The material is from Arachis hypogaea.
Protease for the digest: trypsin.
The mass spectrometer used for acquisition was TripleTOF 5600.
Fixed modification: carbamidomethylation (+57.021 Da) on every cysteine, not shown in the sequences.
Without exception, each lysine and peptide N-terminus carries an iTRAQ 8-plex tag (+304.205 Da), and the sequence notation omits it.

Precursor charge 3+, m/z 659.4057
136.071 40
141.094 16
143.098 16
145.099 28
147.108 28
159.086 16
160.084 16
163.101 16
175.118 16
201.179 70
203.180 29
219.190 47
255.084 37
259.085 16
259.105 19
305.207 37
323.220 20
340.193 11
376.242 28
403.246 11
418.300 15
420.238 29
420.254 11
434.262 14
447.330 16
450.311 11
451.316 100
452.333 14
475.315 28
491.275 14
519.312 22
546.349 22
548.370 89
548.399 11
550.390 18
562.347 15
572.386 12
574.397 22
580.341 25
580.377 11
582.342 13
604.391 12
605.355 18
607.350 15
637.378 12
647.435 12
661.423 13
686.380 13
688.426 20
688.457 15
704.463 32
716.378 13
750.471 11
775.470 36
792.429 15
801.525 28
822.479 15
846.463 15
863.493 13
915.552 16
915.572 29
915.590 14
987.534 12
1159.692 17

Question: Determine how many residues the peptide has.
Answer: 14 residues in total.

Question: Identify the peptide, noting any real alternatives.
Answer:
1. AVVNIGGPFLGVPK | 0.99

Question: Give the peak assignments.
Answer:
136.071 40 unassigned
141.094 16 unassigned
143.098 16 unassigned
145.099 28 unassigned
147.108 28 unassigned
159.086 16 unassigned
160.084 16 unassigned
163.101 16 unassigned
175.118 16 unassigned
201.179 70 unassigned
203.180 29 unassigned
219.190 47 unassigned
255.084 37 unassigned
259.085 16 unassigned
259.105 19 unassigned
305.207 37 unassigned
323.220 20 unassigned
340.193 11 unassigned
376.242 28 unassigned
403.246 11 unassigned
418.300 15 unassigned
420.238 29 unassigned
420.254 11 unassigned
434.262 14 unassigned
447.330 16 a2
450.311 11 unassigned
451.316 100 y1
452.333 14 unassigned
475.315 28 b2
491.275 14 unassigned
519.312 22 unassigned
546.349 22 unassigned
548.370 89 y2
548.399 11 unassigned
550.390 18 unassigned
562.347 15 unassigned
572.386 12 unassigned
574.397 22 b3
580.341 25 unassigned
580.377 11 unassigned
582.342 13 unassigned
604.391 12 unassigned
605.355 18 unassigned
607.350 15 unassigned
637.378 12 unassigned
647.435 12 y3
661.423 13 unassigned
686.380 13 unassigned
688.426 20 b4
688.457 15 unassigned
704.463 32 y4
716.378 13 unassigned
750.471 11 unassigned
775.470 36 unassigned
792.429 15 unassigned
801.525 28 b5
822.479 15 unassigned
846.463 15 unassigned
863.493 13 unassigned
915.552 16 b7
915.572 29 unassigned
915.590 14 unassigned
987.534 12 unassigned
1159.692 17 b9

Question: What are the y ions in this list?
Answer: y1, y2, y3 and y4.

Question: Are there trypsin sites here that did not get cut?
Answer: No missed cleavages.